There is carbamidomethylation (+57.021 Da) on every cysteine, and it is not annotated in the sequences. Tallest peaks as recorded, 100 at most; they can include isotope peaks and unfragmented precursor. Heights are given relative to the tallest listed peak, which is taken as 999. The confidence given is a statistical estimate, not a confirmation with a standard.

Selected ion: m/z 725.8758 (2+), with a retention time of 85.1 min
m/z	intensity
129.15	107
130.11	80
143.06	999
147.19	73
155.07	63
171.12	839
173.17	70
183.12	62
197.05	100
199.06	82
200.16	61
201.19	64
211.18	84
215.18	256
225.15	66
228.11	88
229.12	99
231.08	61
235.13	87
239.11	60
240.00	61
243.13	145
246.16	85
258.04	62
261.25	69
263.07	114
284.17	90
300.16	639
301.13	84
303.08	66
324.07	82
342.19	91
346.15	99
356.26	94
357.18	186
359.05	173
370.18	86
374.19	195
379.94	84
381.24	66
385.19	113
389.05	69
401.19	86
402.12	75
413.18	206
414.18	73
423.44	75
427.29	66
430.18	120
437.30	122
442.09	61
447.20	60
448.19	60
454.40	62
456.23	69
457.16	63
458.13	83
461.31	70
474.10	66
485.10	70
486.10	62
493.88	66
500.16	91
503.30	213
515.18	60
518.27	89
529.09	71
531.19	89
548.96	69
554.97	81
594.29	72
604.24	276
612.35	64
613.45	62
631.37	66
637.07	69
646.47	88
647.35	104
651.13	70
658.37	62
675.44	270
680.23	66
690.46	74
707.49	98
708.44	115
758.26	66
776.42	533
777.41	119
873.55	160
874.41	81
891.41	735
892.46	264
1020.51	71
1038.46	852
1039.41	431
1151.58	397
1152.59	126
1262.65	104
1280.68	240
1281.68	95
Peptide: AVELFDTATEQVK
Posterior probability: 99%
Formula: C64H103N15O23
Precursor mass error: +1.3 ppm
Intensity explained: 61%
Backbone bonds with an ion: 11 of 12
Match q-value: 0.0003
Source protein: Neutral ceramidase (A0A3Q7FD22)
Position in protein: 391-403
Taxon: Solanum lycopersicum
Neutral mass: 1449.737 Da
What each peak is:
| m/z | ion |
|---|---|
| 129.15 | y1-H2O |
| 143.06 | a2 |
| 147.19 | y1 |
| 171.12 | b2 |
| 228.11 | y2-H2O |
| 229.12 | y2-NH3 |
| 246.16 | y2 |
| 300.16 | b3 |
| 356.26 | y3-H2O |
| 357.18 | y3-NH3 |
| 374.19 | y3 |
| 385.19 | a4 |
| 413.18 | b4 |
| 414.18 | b4 M+1 |
| 503.30 | y4 |
| 604.24 | y5 |
| 647.35 | a6 |
| 658.37 | y6-NH3 |
| 675.44 | y6 or b6 |
| 690.46 | y12++ |
| 776.42 | y7 |
| 777.41 | y7 M+1 |
| 891.41 | y8 |
| 892.46 | y8 M+1 |
| 1020.51 | y9-H2O |
| 1038.46 | y9 |
| 1039.41 | y9 M+1 |
| 1151.58 | y10 |
| 1152.59 | y10 M+1 |
| 1262.65 | y11-H2O |
| 1280.68 | y11 |
| 1281.68 | y11 M+1 |

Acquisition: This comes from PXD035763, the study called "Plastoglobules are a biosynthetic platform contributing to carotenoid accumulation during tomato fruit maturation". Source species: Solanum lycopersicum. Cleaved with trypsin. Spectra were acquired on Orbitrap Exploris 480. Expect fragment mass errors of up to 0.5 m/z.